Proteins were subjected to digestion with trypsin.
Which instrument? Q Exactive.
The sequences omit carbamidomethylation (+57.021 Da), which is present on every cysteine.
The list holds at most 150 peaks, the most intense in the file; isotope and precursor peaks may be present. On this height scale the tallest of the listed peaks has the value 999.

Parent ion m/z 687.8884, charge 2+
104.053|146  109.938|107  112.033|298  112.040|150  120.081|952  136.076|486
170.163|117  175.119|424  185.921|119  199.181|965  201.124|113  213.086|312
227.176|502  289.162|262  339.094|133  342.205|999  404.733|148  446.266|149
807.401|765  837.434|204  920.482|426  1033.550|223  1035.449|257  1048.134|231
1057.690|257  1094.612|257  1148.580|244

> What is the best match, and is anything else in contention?
LLDLLTEMASIR - confident, 99%

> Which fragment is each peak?
104.053: Imm-M, 175.119: y1, 199.181: a2, 201.124: internal SI, 227.176: b2, 342.205: b3, 446.266: y4, 807.401: y7, 920.482: y8, 1033.550: y9, 1148.580: y10

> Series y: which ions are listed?
y1, y4, y7, y8, y9 and y10.

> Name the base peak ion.
m/z 342.205: b3, the first 3 residues (LLD), charge 1+.

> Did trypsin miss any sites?
None present.

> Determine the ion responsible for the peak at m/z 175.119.
m/z 175.119, ion y1, the last residue (R), charge 1+.